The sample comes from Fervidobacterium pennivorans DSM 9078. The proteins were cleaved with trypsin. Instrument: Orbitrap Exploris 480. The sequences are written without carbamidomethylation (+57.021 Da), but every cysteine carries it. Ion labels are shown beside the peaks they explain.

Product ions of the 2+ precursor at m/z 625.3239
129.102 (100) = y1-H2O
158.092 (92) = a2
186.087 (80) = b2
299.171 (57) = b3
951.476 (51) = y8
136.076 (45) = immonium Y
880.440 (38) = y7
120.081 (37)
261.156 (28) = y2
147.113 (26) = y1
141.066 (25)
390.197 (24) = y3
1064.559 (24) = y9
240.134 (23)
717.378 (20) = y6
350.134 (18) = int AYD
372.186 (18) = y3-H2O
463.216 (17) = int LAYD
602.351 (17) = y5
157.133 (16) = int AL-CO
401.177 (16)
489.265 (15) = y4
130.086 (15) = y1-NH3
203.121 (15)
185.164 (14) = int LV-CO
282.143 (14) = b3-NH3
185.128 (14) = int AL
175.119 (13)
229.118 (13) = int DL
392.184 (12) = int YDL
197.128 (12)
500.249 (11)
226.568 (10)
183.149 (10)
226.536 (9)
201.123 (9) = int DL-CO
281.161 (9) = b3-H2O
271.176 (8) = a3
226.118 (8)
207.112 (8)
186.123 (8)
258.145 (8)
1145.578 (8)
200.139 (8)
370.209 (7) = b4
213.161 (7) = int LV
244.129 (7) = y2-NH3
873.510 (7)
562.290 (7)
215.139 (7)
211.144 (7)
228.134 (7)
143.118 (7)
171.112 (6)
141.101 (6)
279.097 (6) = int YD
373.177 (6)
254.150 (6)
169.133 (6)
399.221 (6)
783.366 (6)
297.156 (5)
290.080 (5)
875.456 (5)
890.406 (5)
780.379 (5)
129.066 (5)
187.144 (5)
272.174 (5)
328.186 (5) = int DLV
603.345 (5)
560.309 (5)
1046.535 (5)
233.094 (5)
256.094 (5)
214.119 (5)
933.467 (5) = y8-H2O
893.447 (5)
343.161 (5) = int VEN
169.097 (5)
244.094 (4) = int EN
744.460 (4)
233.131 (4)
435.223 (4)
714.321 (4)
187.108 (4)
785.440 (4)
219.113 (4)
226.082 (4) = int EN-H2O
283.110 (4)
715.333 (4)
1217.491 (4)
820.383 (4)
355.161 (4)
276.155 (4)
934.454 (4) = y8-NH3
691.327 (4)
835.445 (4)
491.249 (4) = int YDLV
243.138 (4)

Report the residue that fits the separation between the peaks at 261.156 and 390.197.
Observed 129.041, residue mass 129.043, matched to glutamate (E).

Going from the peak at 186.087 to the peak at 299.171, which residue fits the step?
The step is 113.084; leucine or isoleucine (L/I) has residue mass 113.084 and matches it.

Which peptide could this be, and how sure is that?
NALAYDLVENK
Conf.: 0.99

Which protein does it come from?
ATP-binding protein (Ferpe_1580, H9UDQ1), residues 234 to 244.

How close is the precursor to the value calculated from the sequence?
m/z (calc) = 625.3248; error = -1.4 ppm.